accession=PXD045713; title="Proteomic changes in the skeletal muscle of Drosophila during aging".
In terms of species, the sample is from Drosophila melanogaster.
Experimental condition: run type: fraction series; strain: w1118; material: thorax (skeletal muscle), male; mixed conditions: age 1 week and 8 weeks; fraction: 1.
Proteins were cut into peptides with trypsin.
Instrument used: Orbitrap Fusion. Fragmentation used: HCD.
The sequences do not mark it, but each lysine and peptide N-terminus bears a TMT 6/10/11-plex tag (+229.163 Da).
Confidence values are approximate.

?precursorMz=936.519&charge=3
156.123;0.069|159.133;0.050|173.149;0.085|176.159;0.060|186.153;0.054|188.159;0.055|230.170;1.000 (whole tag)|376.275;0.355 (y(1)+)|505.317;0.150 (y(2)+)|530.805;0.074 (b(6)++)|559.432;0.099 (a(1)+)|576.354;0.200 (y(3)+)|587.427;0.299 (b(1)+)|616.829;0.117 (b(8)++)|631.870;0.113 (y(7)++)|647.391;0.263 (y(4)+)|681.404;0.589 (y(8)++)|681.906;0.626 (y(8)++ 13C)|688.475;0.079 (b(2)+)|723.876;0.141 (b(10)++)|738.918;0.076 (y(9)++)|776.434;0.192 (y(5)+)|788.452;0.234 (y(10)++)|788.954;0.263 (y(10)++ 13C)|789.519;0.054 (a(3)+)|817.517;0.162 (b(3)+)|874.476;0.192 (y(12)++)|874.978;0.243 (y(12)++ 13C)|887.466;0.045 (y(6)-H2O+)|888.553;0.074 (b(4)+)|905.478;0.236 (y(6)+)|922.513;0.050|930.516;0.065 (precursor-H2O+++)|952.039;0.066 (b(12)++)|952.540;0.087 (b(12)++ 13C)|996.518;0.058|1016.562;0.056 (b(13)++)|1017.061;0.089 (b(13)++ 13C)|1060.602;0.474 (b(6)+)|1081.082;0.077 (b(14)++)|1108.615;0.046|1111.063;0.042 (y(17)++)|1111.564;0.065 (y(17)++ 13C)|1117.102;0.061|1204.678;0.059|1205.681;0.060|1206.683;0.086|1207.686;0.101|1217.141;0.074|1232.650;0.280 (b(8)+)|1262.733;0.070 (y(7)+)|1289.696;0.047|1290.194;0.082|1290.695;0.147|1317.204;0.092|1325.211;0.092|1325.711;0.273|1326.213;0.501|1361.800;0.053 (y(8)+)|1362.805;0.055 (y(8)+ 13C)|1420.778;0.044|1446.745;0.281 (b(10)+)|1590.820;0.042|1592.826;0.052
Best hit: KTEAGDGDVDVKEEAAEK
Posterior probability: 99%
Modified residues: only the fixed ones
Formula: C109[13C]16H207N25[15N]4O42
Calculated mass: 2806.5372 Da
From protein: SH3 domain-binding glutamic acid-rich protein homolog (Sh3beta, Q9NFP5)
Position in protein: 138-155
Order not shown by the fragments: G5-D6, G7-D8